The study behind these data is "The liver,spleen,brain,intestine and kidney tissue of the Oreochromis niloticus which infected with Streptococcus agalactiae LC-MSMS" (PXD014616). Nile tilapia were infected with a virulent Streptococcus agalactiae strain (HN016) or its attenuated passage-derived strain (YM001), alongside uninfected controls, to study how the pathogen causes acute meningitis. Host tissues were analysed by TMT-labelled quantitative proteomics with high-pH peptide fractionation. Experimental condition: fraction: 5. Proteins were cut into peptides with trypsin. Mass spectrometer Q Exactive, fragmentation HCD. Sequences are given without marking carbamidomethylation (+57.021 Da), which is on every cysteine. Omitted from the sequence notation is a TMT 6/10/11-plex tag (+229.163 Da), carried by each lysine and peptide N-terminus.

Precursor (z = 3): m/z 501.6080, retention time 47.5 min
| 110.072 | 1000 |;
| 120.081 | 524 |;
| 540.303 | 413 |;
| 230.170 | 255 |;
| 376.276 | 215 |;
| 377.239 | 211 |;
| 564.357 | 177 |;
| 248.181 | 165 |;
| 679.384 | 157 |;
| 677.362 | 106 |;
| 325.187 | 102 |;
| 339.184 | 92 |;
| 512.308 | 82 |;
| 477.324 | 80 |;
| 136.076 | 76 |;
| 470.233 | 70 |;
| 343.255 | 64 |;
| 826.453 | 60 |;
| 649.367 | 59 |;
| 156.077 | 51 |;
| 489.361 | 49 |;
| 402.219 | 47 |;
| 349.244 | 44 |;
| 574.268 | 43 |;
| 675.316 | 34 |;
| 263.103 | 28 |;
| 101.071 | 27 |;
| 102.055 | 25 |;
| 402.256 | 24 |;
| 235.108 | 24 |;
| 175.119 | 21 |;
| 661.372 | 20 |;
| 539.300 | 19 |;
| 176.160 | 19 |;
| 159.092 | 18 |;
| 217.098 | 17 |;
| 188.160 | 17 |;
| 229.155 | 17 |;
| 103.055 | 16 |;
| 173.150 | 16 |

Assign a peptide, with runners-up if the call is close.
FYHFDSTK (confidence 0.99)

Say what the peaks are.
110.072 H immonium | 120.081 F immonium | 136.076 Y immonium | 230.170 whole tag | 235.108 internal FD-28 | 263.103 internal FD | 339.184 b3(2+) | 349.244 a1 | 376.276 y1 | 377.239 b1 | 470.233 b5(2+) | 477.324 y2 | 512.308 a2 | 540.303 b2 | 564.357 y3 | 649.367 a3 | 661.372 y4-18 | 677.362 b3 | 679.384 y4 | 826.453 y5

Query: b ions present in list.
b1, b2, b3 and b5.